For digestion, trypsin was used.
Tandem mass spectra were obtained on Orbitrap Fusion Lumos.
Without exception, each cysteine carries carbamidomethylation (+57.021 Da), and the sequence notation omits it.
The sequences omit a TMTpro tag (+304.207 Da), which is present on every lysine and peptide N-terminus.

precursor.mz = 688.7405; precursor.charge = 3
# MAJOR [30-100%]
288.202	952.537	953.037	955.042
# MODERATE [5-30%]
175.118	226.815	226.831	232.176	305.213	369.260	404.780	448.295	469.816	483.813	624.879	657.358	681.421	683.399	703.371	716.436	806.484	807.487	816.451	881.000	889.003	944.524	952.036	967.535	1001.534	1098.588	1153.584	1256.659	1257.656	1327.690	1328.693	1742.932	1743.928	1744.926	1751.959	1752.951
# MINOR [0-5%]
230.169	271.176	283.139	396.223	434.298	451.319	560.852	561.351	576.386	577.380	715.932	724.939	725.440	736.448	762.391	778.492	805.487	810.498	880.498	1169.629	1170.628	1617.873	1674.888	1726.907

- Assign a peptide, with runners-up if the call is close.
    KASAPGQISVNDLR	99%

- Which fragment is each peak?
  288.20: y2 | 1098.59: y10 | 483.81: b4(2+) | 448.30: b3(2+) | 624.88: b7(2+) | 1328.69: y13 M+1 | 175.12: y1 | 703.37: y6 | 889.00: b12(2+) | 1327.69: y13 | 681.42: b8(2+) | 816.45: y7 | 881.00: b12-17(2+) M+1 | 369.26: b1(2+) | 404.78: b2(2+) | 716.44: b9-18(2+) M+1 | 305.21: whole tag | 1257.66: y12 M+1 | 1256.66: y12 | 1001.53: y9 | 725.44: b9(2+) M+1 | 1170.63: y11 M+1 | 1169.63: y11 | 724.94: b9(2+) | 880.50: b12-17(2+) | 715.93: b9-18(2+) | 271.18: y2-17 | 561.35: b6(2+) M+1 | 283.14: int(PGQ) | 396.22: int(PGQI) | 560.85: b6(2+)

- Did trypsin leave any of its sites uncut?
  1 (after K1).

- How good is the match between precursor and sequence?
  theoretical_mz=688.7401; error=+0.6 ppm.